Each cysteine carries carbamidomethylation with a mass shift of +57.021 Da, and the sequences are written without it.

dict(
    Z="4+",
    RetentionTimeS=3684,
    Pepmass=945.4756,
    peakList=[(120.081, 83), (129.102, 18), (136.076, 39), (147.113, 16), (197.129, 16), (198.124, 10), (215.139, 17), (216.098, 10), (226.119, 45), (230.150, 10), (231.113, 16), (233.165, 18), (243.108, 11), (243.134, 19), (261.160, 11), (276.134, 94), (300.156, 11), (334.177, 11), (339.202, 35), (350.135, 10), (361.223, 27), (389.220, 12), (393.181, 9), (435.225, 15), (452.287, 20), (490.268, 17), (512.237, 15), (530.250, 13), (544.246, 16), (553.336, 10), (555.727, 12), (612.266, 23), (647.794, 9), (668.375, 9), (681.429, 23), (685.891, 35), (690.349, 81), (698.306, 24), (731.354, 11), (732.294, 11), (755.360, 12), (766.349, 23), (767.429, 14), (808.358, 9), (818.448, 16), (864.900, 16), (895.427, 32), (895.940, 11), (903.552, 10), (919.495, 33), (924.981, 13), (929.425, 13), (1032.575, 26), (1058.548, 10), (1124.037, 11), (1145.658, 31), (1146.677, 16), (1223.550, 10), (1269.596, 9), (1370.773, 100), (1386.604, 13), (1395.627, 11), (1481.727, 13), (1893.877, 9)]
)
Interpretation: AGFLEGYLTAPHMNDHYTNLYPQLITKPSIMDK
Conf.: 0.90
Not ruled out: none in contention
Precursor error: +5.2 ppm
Intensity explained: 70%
Species: Homo sapiens
Annotation:
| m/z | ion |
|---|---|
| 120.081 | imm F |
| 129.102 | y1-H2O |
| 136.076 | imm Y |
| 147.113 | y1 |
| 197.129 | internal LT-H2O |
| 198.124 | internal PQ-CO |
| 215.139 | internal LT |
| 216.098 | internal TN |
| 226.119 | internal PQ |
| 230.150 | internal TK |
| 233.165 | internal FL-CO |
| 243.134 | internal LE |
| 261.160 | internal FL |
| 276.134 | b3 |
| 300.156 | internal LEG |
| 334.177 | internal GYL |
| 339.202 | internal PQL |
| 350.135 | internal EGY |
| 361.223 | a4 |
| 389.220 | b4 |
| 393.181 | y3 |
| 435.225 | internal GYLT |
| 452.287 | internal PQLI |
| 544.246 | internal PSIMD |
| 553.336 | internal PQLIT |
| 681.429 | internal PQLITK |
| 685.891 | y12++ |
| 690.349 | y6 |
| 732.294 | internal PHMNDH |
| 767.429 | y13++ |
| 818.448 | y7 |
| 919.495 | y8 |
| 1032.575 | y9 |
| 1145.658 | y10 |
| 1370.773 | y12 |

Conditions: Species of origin: Homo sapiens. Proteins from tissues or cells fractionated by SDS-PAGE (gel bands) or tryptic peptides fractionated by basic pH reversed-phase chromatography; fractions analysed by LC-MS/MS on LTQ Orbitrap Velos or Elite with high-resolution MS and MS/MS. Recorded for this sample: clinical group: histologically normal; time: adult; material: monocytes; extract: basic reversed-phase peptide fractionation; method: basic reversed-phase fractionation, LTQ Orbitrap Elite; fraction: 05. The method of fragmentation was HCD.